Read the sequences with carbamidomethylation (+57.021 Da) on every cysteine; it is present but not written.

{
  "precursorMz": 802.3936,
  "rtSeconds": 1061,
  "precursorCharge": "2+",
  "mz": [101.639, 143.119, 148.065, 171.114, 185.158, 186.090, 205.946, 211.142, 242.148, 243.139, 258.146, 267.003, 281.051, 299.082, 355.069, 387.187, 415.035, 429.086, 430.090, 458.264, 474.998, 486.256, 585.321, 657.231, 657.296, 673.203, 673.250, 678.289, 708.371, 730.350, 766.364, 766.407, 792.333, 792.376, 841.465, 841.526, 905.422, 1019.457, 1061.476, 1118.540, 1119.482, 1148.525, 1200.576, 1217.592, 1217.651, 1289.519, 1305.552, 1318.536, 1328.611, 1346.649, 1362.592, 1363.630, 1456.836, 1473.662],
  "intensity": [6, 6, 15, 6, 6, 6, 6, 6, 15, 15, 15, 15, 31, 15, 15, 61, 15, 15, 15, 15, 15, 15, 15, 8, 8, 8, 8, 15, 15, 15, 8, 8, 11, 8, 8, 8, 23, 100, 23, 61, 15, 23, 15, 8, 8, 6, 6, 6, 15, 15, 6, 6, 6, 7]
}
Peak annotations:
1019.457  y8+
387.187  b4+
1118.540  y9+
905.422  y7+
258.146  b3+
458.264  a5+
486.256  b5+
585.321  b6+
678.289  y5+
730.350  y12++
1200.576  y10-NH3+
1328.611  y11-H2O+
1346.649  y11+
792.333  y6+
1217.592  y10+
143.119  int. GI-CO
171.114  int. GI
Proposed peptide: SGIEVVNLNNQECK
Reliability: 0.99
Modifications: only the fixed ones | Formula: C65H110N20O25S | Precursor error: +3.4 ppm | Cleavages seen: 8 of 13 | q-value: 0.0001 | Order not fixed by the main ion series: S1-G2, N10-K14

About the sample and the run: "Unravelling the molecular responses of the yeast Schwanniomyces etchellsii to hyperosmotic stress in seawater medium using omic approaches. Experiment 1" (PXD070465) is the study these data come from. Protein cleavage by trypsin. The spectra were recorded on TripleTOF 6600+.